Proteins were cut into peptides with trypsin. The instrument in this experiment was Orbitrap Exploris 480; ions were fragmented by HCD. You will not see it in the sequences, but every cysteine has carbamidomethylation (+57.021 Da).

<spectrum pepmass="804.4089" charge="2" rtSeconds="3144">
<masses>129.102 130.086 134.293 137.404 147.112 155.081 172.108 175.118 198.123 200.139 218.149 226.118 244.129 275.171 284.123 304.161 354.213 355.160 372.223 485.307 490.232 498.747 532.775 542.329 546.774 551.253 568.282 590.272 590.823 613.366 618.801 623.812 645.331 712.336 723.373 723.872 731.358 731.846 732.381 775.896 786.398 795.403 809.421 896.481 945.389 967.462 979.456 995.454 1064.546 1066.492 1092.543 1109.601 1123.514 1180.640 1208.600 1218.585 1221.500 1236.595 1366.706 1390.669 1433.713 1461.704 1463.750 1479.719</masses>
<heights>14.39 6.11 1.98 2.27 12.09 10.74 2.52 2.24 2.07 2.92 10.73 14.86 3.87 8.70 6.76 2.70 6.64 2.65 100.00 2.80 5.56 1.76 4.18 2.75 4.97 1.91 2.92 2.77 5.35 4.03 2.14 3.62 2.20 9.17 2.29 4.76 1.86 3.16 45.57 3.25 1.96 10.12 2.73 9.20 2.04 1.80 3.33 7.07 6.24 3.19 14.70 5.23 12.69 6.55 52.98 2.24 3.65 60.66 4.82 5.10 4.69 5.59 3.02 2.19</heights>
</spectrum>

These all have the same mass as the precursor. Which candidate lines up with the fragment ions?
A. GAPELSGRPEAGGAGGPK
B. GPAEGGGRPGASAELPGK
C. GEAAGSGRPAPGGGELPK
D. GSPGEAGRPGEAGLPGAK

Result: D, GSPGEAGRPGEAGLPGAK. The b and y ions that match come to 6 for A, 7 for B, 4 for C and 24 for D.

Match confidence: 99%
Assigned peaks: 372.223 y4; 1236.595 b14; 1208.600 a14; 732.381 y16^2; 226.118 internal-PGA; 129.102 y1-H2O; 1123.514 b13; 147.112 y1; 155.081 internal-PG; 218.149 y2; 795.403 prec-H2O^2; 896.481 y10; 712.336 b8; 275.171 y3; 995.454 b11; 284.123 internal-PGE; 354.213 y4-H2O; 1180.640 y13; 130.086 y1-NH3; 1461.704 b17; 590.823 y13^2; 1109.601 y12; 1390.669 b16; 1366.706 y15; 723.872 y16-NH3^2; 1433.713 a17; 613.366 y7; 775.896 y17^2; 1066.492 b12; 1463.750 y16; 568.282 internal-PGEAGR; 200.139 y2-H2O; 485.307 y5; 542.329 y6; 355.160 internal-PGEA; 723.373 y16-H2O^2; 1218.585 b14-H2O; 618.801 b14^2; 731.358 b17^2; 967.462 a11